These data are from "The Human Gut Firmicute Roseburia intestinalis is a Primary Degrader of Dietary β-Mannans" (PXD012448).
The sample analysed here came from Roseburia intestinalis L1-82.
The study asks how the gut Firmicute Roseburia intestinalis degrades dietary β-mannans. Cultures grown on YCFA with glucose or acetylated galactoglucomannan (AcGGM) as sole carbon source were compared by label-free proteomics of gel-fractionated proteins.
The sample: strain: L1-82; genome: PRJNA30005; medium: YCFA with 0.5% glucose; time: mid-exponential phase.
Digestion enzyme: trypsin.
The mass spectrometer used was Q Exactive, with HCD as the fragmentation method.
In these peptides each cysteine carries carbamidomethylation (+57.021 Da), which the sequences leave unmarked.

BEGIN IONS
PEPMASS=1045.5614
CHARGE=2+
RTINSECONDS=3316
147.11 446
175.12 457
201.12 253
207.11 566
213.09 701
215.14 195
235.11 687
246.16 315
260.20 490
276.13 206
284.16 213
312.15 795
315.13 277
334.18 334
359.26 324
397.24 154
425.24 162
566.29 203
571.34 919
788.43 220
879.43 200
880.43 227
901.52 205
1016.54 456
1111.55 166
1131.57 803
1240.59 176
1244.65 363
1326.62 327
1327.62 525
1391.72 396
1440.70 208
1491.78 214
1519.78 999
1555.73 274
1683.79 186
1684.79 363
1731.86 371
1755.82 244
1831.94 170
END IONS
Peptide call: LREEFLIDDLFQPDVIK, firm
PTMs: none | Elemental formula: C97H152N22O29 | Mass error: -0.6 ppm | Matched intensity: 56% | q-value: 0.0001 | Source protein: 4-deoxy-L-threo-5-hexosulose-uronate ketol-isomerase (kduI, C7G7K5) | Precursor neutral mass: 2089.108 Da | Order not fixed by the main ion series: L1-L6, P13-D14
Marked peaks: 147.11 y1, 260.20 y2, 359.26 y3, 571.34 y5, 788.43 b6, 901.52 b7, 1016.54 b8, 1131.57 b9, 566.29 b9(2+), 1244.65 b10, 1391.72 b11, 1519.78 b12, 1731.86 b14, 1491.78 a12, 213.09 int. PD, 276.13 int. FQ, 312.15 int. PDV, 425.24 int. PDVI